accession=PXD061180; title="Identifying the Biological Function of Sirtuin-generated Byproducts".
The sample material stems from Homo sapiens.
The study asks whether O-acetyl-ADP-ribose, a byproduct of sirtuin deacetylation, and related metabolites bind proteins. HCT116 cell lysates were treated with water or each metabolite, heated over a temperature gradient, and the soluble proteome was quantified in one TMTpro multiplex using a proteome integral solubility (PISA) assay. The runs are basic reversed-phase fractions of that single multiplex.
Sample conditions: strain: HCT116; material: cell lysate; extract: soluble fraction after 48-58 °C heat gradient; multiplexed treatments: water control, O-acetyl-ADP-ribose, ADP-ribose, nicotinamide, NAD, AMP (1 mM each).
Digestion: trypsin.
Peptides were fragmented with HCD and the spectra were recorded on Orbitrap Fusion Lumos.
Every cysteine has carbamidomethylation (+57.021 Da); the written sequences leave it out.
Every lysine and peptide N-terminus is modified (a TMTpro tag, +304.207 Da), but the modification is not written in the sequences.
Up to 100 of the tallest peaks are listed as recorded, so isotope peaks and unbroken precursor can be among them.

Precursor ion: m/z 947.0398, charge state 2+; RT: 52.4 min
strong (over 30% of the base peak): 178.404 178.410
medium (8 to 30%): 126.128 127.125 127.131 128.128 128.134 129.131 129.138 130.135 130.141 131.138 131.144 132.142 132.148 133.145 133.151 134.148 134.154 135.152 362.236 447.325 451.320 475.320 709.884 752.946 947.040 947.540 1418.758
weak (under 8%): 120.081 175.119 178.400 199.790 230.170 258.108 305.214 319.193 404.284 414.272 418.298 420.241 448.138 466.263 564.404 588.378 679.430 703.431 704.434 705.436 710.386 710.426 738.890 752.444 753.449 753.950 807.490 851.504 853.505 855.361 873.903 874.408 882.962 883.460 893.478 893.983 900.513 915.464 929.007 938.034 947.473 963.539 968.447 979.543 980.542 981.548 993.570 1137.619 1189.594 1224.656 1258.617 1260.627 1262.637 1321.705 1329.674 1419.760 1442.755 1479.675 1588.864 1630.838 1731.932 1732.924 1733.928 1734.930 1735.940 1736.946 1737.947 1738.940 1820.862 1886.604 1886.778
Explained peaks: 451.320 = y1; 564.404 = y2; 679.430 = y3; 807.490 = y4; 993.570 = y5; 1137.619 = y7; 1224.656 = y8; 1321.705 = y9; 1418.758 = y10; 709.884 = y10(2+); 362.236 = b1; 475.320 = b2; 900.513 = b7; 1329.674 = b10; 1442.755 = b11; 447.325 = a2; 938.034 = precursor-H2O(2+); 947.040 = precursor(2+); 305.214 = tag ion; 126.128 = tag reporter; 127.125 = tag reporter; 127.131 = tag reporter; 128.128 = tag reporter; 128.134 = tag reporter; 129.131 = tag reporter; 129.138 = tag reporter; 130.135 = tag reporter; 130.141 = tag reporter; 131.138 = tag reporter; 131.144 = tag reporter; 132.142 = tag reporter; 132.148 = tag reporter; 133.145 = tag reporter; 133.151 = tag reporter; 134.148 = tag reporter; 134.154 = tag reporter; 135.152 = tag reporter; 710.386 = y10(2+) isotope; 947.540 = precursor(2+) isotope; 1419.760 = y10 isotope
Rank 1: GLPPSGSWQDLK
Estimated probability: 0.99
Theoretical neutral mass: 1892.0653 Da
Precursor error: -0.1 ppm
Matched intensity: 54%
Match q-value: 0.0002